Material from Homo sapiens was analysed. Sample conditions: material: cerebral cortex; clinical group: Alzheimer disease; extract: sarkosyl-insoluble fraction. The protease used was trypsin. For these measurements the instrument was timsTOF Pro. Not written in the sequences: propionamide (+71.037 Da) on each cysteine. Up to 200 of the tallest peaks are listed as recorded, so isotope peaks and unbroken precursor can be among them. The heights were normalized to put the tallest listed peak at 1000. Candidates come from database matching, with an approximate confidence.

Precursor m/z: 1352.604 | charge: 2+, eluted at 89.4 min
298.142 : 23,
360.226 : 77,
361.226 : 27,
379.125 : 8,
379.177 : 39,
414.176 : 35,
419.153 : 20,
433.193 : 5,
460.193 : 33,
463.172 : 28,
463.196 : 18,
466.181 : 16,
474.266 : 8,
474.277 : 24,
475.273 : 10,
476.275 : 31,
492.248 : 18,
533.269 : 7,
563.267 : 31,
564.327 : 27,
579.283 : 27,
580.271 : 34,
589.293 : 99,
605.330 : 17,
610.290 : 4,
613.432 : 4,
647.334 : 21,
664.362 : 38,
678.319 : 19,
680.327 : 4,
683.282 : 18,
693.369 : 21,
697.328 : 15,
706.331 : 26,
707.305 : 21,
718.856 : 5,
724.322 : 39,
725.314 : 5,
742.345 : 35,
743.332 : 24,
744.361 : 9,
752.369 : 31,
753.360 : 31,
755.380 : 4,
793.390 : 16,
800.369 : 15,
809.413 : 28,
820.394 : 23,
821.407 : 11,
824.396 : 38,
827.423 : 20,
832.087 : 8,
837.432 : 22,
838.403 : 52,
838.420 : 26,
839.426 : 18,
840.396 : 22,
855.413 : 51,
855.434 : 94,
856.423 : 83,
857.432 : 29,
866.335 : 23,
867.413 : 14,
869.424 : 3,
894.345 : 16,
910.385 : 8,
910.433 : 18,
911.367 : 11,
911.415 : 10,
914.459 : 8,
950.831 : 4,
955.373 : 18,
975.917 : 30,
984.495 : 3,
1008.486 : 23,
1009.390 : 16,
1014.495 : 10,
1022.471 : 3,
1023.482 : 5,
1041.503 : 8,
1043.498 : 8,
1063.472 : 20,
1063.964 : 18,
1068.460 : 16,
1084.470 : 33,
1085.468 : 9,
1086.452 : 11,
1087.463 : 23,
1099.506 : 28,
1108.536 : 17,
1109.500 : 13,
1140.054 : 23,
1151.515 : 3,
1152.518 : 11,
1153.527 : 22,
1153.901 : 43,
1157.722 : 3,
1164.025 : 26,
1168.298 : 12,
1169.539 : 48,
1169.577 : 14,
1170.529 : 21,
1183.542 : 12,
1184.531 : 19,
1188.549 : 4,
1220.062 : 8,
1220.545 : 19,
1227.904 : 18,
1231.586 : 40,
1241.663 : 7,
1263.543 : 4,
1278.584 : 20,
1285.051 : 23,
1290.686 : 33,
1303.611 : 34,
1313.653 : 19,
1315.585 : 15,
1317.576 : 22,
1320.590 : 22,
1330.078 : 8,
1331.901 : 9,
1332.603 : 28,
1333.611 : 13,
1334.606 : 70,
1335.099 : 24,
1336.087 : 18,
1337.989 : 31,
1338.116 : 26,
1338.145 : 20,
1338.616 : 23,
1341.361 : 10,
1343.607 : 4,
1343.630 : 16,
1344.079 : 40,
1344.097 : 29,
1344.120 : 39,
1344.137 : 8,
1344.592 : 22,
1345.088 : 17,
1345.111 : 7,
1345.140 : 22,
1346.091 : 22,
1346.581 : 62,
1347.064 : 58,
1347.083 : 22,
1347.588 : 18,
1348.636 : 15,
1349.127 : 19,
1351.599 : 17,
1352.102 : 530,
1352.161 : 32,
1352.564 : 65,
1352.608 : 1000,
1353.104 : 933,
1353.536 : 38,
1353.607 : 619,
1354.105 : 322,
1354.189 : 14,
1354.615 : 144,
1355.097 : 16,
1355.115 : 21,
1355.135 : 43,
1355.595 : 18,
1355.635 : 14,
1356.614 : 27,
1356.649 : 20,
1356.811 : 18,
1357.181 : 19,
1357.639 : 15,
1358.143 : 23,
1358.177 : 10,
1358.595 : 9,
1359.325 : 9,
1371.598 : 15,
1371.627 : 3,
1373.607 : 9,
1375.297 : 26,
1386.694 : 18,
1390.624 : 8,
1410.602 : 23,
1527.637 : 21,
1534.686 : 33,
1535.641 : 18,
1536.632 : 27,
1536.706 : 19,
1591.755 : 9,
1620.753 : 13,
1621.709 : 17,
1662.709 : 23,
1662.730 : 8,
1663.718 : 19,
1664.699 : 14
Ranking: {"YTNLSYIGEGAYGMVCSAYDNVNK picked at isotope +1": 0.35}
Neutral mass: 2703.193 Da (M+1 peak)
Peak assignments:
| m/z | ion |
|---|---|
| 360.226 | y3 |
| 361.226 | y3 M+1 |
| 474.266 | y4 |
| 492.248 | b4 |
| 579.283 | b5 |
| 589.293 | y5 |
| 724.322 | b6-H2O |
| 725.314 | b6-NH3 |
| 742.345 | b6 |
| 752.369 | y6 |
| 837.432 | b7-H2O |
| 838.403 | b7-NH3 |
| 855.434 | b7 |
| 910.433 | y8 |
| 1023.482 | b9-H2O |
| 1041.503 | b9 |
| 1084.470 | y9 |
| 1085.468 | y9 M+1 |
| 1152.518 | b11-NH3 |
| 1153.527 | b11-NH3 M+1 |
| 1169.539 | b11 |
| 1183.542 | y10 |
| 1220.062 | y22^2+ |
| 1315.585 | b12-NH3 |
| 1332.603 | b12 |
| 1333.611 | b12 M+1 |
| 1343.607 | precursor-NH3^2+ |
| 1371.598 | y12 |
| 1371.627 | b13-H2O |
| 1534.686 | y13 |
| 1662.709 | y15 |
| 1663.718 | y15 M+1 |